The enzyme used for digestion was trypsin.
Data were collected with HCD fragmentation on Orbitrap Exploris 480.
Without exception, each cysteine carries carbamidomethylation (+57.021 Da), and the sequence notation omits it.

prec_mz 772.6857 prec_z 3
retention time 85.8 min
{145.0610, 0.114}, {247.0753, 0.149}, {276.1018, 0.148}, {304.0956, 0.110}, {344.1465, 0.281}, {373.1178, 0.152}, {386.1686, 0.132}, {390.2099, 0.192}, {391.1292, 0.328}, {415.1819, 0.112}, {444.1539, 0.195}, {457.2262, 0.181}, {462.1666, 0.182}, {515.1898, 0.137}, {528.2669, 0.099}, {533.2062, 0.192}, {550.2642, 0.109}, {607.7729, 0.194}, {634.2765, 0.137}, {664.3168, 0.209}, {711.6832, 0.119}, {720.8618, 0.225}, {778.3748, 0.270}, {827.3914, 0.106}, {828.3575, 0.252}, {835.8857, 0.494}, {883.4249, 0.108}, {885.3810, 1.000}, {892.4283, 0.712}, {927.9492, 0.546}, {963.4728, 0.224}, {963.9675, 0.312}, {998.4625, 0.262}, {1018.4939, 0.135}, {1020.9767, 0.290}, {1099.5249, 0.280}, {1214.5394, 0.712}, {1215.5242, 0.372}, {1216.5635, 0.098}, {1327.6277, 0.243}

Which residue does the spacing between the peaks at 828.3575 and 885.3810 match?
The gap amounts to 57.0235; the matching residue is glycine (G) at residue mass 57.0215.

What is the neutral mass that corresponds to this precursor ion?
2315.035 Da, i.e. (m/z − 1.00728) × 3.

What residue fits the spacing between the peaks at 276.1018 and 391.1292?
With a residue mass of 115.0269, aspartate (D) matches the gap of 115.0274.

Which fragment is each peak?
b2 145.0610, MD internal 247.0753, b3 276.1018, GMD internal 304.0956, LDD internal 344.1465, b4-H2O 373.1178, y6(2+) 386.1686, y3 390.2099, b4 391.1292, ALDD internal 415.1819, b5-H2O 444.1539, b5 462.1666, b6-H2O 515.1898, b6 533.2062, y10(2+) 550.2642, y11(2+) 607.7729, y5 634.2765, y12(2+) 664.3168, y13(2+) 720.8618, y14(2+) 778.3748, y7 828.3575, y15(2+) 835.8857, y16-H2O(2+) 883.4249, y8 885.3810, y16(2+) 892.4283, y17(2+) 927.9492, y18(2+) 963.4728, y18(2+) M+1 963.9675, y9 998.4625, y19(2+) 1020.9767, y10 1099.5249, y11 1214.5394, y12 1327.6277

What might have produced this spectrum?
SGMDAALDDLIDTLGGHEDTNR (very strong, 99%)

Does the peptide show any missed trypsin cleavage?
The peptide contains none.

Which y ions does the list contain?
y3, y5, y6, y7, y8, y9, y10, y11, y12, y13, y14, y15, y16, y17, y18 and y19.

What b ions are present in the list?
b2, b3, b4, b5 and b6.